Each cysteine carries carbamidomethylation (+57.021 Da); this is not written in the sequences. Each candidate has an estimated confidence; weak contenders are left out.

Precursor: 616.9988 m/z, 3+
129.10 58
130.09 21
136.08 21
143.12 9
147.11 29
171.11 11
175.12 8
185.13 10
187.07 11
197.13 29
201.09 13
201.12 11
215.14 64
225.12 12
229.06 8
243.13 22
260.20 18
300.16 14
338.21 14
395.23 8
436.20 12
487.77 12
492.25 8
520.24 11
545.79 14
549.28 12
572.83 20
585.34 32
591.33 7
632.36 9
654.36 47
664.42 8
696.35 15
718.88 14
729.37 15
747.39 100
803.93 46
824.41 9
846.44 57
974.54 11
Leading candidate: ELLGEYGLKPQ(deam)CTVIK
How sure: very likely
Runners-up: -
Mods: deamidation on Q11; Chemical formula: C83H137N19O26S; Explained intensity: 74%; Bond coverage: 9 of 15; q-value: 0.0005; Taxon: Mus musculus; Precursor neutral mass: 1847.975 Da
Peak identities: y1-H2O 129.10; y1-NH3 130.09; imm Y 136.08; LG-CO internal 143.12; y1 147.11; LG internal 171.11; GE internal 187.07; TV internal 201.12; a2 215.14; b2-H2O 225.12; b2 243.13; y2 260.20; LGE internal 300.16; b3-H2O 338.21; b4-H2O 395.23; y8 2+ 487.77; y10 2+ 572.83; y11 2+ 654.36; y12 2+ 718.88; y13 2+ 747.39; y14 2+ 803.93; y7 846.44; y8 974.54

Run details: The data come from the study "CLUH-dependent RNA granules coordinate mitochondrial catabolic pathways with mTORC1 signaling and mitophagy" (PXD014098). Source species: Mus musculus. Experimental condition: material: primary hepatocytes; genotype: liver-specific Cluh knockout. The digest was prepared with trypsin. Fragmentation: HCD; instrument: Q Exactive.